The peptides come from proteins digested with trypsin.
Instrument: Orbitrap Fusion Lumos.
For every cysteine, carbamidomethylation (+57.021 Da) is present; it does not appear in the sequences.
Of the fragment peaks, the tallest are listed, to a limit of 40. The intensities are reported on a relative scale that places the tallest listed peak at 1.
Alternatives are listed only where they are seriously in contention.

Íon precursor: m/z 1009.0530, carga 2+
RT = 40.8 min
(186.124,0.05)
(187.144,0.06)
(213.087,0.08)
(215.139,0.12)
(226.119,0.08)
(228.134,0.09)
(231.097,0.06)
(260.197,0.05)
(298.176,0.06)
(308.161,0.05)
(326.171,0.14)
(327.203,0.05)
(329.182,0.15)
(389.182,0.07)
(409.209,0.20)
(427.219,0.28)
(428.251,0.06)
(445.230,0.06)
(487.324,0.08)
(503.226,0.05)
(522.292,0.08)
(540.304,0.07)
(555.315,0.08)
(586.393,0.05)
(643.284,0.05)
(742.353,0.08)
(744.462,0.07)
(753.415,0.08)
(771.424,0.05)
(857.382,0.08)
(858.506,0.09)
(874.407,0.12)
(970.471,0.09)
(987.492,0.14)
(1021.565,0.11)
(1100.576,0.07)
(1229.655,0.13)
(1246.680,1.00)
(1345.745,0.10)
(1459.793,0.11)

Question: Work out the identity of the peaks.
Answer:
260.197  y2
487.324  y4
586.393  y5
744.462  y7
858.506  y8
1021.565  y9
1246.680  y11
1345.745  y12
1459.793  y13
231.097  b2
445.230  b4
771.424  b7
1229.655  y11-NH3
213.087  b2-H2O
326.171  b3-H2O
427.219  b4-H2O
540.304  b5-H2O
753.415  b7-H2O
187.144  internal-TI-CO
215.139  internal-TI
226.119  internal-PQ
228.134  internal-LN
327.203  internal-LNV
329.182  internal-TLN
389.182  internal-PQY
428.251  internal-TLNV
503.226  internal-PQYN

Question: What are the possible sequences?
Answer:
1. ETITLNVPQYNGTVNIIK | very strong